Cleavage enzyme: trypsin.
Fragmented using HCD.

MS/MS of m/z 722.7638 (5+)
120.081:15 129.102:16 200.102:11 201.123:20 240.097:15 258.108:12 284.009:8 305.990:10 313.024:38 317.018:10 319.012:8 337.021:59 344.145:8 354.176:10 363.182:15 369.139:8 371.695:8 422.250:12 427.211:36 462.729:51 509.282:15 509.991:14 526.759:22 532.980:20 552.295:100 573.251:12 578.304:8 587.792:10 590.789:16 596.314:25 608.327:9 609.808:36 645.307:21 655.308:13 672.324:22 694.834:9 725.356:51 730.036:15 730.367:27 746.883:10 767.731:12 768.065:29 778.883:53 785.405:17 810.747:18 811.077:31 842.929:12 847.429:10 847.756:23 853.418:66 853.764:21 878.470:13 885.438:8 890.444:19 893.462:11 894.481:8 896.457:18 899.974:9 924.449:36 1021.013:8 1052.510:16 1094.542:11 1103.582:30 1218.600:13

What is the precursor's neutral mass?
3608.783 Da; that is (m/z − 1.00728) times 5.

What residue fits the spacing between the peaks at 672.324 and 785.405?
The spacing comes out at 113.081. That corresponds to leucine or isoleucine (L/I), residue mass 113.084.

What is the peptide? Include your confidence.
1. RPPASSEQAQQELFNELKPAVDGANFIVNHM(ox)R: 99%

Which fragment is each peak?
y4 at 573.251 | y5 at 672.324 | y6 at 785.405 | y10++ at 587.792 | y11++ at 645.307 | y12++ at 694.834 | y14++ at 778.883 | y15++ at 842.929 | y18++ at 1021.013 | y19++ at 1094.542 | y19+++ at 730.036 | y20+++ at 767.731 | y21+++ at 810.747 | b4 at 422.250 | b5 at 509.282 | b6 at 596.314 | b7 at 725.356 | b7++ at 363.182 | b8 at 853.418 | b8++ at 427.211 | b9 at 924.449 | b9++ at 462.729 | b10 at 1052.510 | b10++ at 526.759 | b11++ at 590.789 | b12++ at 655.308 | b22++ at 1218.600 | y5-CH4SO at 608.327 | y14-CH4SO++ at 746.883 | b6-H2O at 578.304 | b7-H2O++ at 354.176 | a9 at 896.457 | internal-QA at 200.102 | internal-EQ-H2O at 240.097 | internal-EQ at 258.108 | imm F at 120.081 | y19+++ M+1 at 730.367 | y20+++ M+1 at 768.065 | y21+++ M+1 at 811.077